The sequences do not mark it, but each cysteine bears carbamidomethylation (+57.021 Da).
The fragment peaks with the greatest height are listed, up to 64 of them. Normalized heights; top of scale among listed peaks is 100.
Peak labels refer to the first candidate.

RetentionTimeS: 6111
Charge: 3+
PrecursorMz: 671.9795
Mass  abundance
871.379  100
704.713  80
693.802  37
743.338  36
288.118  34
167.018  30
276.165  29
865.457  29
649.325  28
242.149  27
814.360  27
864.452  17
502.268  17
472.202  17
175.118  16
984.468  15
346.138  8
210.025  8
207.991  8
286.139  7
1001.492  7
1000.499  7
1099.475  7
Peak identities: 175.118 (y1+ +R); 472.202 (y3+ +HC); 286.139 (y4++ +V); 814.360 (y7+ +GAD); 871.379 (y8+ +G); 984.468 (y9+ +L); 1099.475 (y10+ +D); 693.802 (y13++ +SAE); 743.338 (y14++ +V); 288.118 (int. TGE)
Best hit: AATGEVVSAEDLGGADVHCR, 0.90
Mods: only the fixed ones | Calculated monoisotopic mass: 2012.9222 Da | Error: -2.7 ppm | Share of listed intensity explained: 50% | Bonds covered: 9 of 19 | From protein: Methylcrotonyl-CoA carboxylase biotin-containing subunit beta (mccB, Q88FM4) | Position in protein: 221-240 | Organism: Pseudomonas putida | Order taken from the database: A1-V6, S8-E10, G14-D16, H18-C19

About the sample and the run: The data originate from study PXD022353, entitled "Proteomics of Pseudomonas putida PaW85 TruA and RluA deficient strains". The origin of the sample is Pseudomonas putida KT2440. The sample: strain: PaW85 (KT2440 isogenic); material: whole cells; genotype: rluA deletion; medium: M9 glucose + casamino acids; time: mid-log phase. Peptides were generated by digestion with trypsin. What were the spectra measured on? LTQ Orbitrap XL.